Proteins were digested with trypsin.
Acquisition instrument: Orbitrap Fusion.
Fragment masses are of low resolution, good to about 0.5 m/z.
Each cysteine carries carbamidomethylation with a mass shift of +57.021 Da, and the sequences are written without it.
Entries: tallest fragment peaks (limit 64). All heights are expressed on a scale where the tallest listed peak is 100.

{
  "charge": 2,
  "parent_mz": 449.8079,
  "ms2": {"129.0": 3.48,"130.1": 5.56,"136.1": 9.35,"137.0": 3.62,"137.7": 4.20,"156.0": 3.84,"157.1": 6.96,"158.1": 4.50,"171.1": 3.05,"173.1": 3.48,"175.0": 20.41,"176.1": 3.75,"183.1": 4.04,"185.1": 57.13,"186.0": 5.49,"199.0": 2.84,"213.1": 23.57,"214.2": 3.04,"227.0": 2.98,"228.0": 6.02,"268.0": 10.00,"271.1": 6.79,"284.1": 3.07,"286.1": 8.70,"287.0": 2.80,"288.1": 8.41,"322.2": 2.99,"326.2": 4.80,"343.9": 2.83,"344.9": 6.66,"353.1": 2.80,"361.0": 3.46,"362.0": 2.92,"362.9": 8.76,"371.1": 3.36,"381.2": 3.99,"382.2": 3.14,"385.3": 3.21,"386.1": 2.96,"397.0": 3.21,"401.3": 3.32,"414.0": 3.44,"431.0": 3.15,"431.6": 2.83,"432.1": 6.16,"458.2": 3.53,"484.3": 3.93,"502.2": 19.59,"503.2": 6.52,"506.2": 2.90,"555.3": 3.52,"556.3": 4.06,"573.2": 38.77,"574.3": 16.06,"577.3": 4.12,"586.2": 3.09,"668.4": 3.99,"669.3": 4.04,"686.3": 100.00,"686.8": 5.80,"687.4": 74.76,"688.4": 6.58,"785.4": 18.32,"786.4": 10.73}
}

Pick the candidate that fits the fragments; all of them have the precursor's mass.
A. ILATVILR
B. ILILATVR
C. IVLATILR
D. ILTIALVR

C, peptide IVLATILR.

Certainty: 0.99
Fragment matches: y6 = 686.3 | a2 = 185.1 | y5 = 573.2 | b2 = 213.1 | y1 = 175.0 | y4 = 502.2 | y7 = 785.4 | y5 M+1 = 574.3 | y7 M+1 = 786.4 | y2 = 288.1 | y2-NH3 = 271.1 | y4 M+1 = 503.2 | b3 = 326.2 | y6-H2O = 668.4 | y4-H2O = 484.3 | y5-H2O = 555.3 | y3 = 401.3